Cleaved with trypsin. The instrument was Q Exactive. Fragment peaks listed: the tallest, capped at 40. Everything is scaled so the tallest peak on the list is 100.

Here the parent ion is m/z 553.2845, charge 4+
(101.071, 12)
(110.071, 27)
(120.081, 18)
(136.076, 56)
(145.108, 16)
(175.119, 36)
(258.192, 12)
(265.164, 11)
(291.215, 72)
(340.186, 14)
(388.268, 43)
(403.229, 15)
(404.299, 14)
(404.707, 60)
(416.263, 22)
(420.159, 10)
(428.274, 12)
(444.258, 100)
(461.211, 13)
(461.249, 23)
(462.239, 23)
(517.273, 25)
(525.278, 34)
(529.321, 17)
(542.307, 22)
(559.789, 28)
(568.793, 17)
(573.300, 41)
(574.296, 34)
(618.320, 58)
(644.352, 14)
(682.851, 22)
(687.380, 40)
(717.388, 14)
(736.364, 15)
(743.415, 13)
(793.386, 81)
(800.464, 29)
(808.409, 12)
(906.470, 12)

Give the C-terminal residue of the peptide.
It is arginine (R).

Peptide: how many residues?
The peptide has 18 residues.

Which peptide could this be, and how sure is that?
[iTRAQ4plex]-SNPVHEIQSLDEVTNLDR (confident)

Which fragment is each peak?
imm Q at 101.071, imm H at 110.071, intact tag at 145.108, y1 at 175.119, b5^2 at 340.186, y3 at 403.229, b6^2 at 404.707, b7^2 at 461.249, y4 at 517.273, b8^2 at 525.278, b4 at 542.307, b9-H2O^2 at 559.789, b9^2 at 568.793, y5 at 618.320, b11^2 at 682.851, y6 at 717.388, b6 at 808.409

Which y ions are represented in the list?
y1, y3, y4, y5 and y6.

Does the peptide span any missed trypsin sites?
None present.